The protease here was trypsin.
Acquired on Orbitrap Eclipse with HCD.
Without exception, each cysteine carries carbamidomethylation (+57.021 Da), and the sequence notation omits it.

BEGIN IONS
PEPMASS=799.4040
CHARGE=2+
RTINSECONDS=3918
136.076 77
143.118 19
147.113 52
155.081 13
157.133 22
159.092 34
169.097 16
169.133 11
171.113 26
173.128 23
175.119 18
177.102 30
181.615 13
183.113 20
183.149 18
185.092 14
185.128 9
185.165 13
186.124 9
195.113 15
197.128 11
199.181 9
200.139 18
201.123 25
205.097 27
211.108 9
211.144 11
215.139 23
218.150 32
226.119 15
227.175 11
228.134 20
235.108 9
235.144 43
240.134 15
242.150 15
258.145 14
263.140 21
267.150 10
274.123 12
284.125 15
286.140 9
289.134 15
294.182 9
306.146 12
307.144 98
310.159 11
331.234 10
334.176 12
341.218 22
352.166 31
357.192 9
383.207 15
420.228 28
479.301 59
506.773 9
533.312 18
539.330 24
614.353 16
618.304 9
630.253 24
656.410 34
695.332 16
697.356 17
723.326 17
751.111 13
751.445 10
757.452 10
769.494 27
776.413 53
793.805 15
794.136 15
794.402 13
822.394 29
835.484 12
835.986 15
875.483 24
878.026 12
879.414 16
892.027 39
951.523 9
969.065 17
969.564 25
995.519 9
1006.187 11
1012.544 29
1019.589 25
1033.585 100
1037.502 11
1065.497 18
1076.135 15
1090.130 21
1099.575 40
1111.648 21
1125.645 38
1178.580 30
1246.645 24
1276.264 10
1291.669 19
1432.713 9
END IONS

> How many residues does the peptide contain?
A total of 13 residues.

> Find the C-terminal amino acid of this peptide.
Lysine, written K.

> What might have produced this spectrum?
GFFFSHVGWLLCK
Match probability: 0.99
Other candidates: nothing close

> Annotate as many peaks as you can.
mz,ion
147.11,y1
159.09,W immonium
177.10,a2
205.10,b2
289.13,y2-H2O
307.14,y2
352.17,b3
357.19,internal-GWL
420.23,y3
506.77,y8^2
533.31,y4
695.33,a6
697.36,y11^2
723.33,b6
776.41,y6
794.40,a7
822.39,b7
875.48,y7
879.41,b8
995.52,y8-NH3
1012.54,y8
1037.50,a9
1065.50,b9
1099.58,y9
1178.58,b10
1246.65,y10
1291.67,b11

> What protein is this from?
Fatty acid desaturase (Desat1, Q9U972), residues 176 to 188; it is shared, with other genes numbering 1.